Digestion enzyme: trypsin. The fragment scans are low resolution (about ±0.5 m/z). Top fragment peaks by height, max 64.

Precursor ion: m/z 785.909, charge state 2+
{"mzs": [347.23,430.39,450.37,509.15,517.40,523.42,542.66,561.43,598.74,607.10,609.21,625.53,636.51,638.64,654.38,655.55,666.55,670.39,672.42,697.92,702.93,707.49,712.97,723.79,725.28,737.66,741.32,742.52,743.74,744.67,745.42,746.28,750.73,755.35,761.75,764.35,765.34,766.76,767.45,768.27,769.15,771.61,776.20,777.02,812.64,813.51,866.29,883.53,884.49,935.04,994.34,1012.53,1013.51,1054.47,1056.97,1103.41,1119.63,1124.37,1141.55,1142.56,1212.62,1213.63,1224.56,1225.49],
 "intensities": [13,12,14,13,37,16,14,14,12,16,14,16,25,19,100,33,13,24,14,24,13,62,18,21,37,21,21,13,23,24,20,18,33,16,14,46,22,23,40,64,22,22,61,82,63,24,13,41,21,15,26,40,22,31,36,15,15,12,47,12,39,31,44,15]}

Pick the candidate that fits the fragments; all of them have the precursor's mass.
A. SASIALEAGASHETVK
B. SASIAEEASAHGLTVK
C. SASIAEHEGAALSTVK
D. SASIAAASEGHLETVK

Answer B: SASIAEEASAHGLTVK.

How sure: 99%
Interpreted peaks: y3 347.23, y5 517.40, y12^2 607.10, y6 654.38, y6+i 655.55, b7-H2O 670.39, b15^2 712.97, y7 725.28, b8-H2O 741.32, prec-H2O^2 777.02, y8 812.64, y8+i 813.51, y9 883.53, y9+i 884.49, y10 1012.53, y10+i 1013.51, b11 1054.47, y11 1141.55, y11+i 1142.56, y12 1212.62, y12+i 1213.63, b13 1224.56, b13+i 1225.49